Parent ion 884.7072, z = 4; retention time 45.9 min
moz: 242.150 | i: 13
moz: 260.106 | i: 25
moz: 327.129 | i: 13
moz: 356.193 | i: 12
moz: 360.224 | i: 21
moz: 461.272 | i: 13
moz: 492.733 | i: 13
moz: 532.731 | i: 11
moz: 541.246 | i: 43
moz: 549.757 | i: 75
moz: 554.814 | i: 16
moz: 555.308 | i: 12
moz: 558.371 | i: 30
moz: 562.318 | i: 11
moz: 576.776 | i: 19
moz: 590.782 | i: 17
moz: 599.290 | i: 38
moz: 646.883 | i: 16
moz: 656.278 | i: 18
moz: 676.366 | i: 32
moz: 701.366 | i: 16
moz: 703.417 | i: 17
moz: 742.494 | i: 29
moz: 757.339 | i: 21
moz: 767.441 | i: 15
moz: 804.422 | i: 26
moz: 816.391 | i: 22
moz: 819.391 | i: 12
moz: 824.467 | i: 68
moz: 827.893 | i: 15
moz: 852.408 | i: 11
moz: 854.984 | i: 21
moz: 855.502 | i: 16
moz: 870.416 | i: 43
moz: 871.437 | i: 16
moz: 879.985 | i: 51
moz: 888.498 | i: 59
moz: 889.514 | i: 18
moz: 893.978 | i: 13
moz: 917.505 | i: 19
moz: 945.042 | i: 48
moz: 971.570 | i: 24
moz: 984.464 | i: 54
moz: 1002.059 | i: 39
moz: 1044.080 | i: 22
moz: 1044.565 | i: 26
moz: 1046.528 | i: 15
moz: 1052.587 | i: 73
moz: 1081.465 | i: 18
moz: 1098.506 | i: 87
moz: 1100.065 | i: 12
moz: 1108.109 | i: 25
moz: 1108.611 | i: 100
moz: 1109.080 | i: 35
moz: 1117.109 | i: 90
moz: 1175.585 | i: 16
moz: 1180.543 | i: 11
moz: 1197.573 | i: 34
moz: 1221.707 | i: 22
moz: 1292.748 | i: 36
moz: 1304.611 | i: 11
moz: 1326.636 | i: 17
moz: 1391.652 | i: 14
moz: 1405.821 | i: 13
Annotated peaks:
558.37,y5+
742.49,y7+ +AI
971.57,y9+ +ND
1108.61,y10+ +H
554.81,y10++
1221.71,y11+ +I
1292.75,y12+ +A
646.88,y12++
1405.82,y13+ +I
703.42,y13++
767.44,y14++ +Q
824.47,y15++ +N
888.50,y16++ +Q
945.04,y17++ +L
1002.06,y18++ +N
1052.59,y19++ +T
1117.11,y20++ +E
879.99,y16-NH3++
1044.08,y19-NH3++
1108.11,y20-H2O++
242.15,internal LQ
356.19,internal NLQ
Peptide matches:
1) SLAEMDDTLNNVETNLQNQIAIHNDAIAALRK (confidence 90%)
Calculated monoisotopic mass: 3534.7737 Da
Bond coverage: 14 of 31
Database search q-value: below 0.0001
Observed mass: 3534.800 Da
Residues whose order the peaks leave open: S1-V12, N24-D25, A26-I27, A28-K32

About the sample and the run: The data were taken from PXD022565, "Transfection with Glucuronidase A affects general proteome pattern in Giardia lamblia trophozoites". The origin of the sample is Giardia duodenalis assemblage B. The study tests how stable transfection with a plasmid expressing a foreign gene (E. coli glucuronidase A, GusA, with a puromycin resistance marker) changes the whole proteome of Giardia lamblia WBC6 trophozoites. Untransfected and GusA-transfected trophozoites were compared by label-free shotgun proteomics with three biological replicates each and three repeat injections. Sample conditions: strain: WBC6; material: trophozoites; genotype: wild type (untransfected); medium: modified TYI-S-33. Digestion was done with trypsin. Mass spectrometer: Q Exactive HF. Fragmentation method: HCD.